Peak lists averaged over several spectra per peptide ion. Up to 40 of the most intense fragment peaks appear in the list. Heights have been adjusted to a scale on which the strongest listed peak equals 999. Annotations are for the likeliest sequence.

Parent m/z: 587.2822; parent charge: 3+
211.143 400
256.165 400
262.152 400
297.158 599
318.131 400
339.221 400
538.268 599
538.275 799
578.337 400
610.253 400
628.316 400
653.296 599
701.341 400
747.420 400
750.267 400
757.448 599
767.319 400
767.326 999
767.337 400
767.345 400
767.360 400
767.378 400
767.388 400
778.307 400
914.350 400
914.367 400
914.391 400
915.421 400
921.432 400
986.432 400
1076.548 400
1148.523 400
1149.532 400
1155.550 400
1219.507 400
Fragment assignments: 262.152 = y2 +SR | 538.268 = y4 +EF | 653.296 = y5 +D | 767.337 = y6 +N | 914.367 = y7 +M[Oxidation] | 1219.507 = y10 +AYA | 610.253 = y10²⁺ | 256.165 = b3 +AAL
Possible peptides:
#1 AALTALAYAM[Oxidation]NDEFSR	fairly high, 90%
Monoisotopic mass: 1758.8247 Da | Order not shown by the fragments: A1-L3, T4-L6, A7-A9, E13-F14, S15-R16

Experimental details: Source species: Zea mays. These are CID spectra.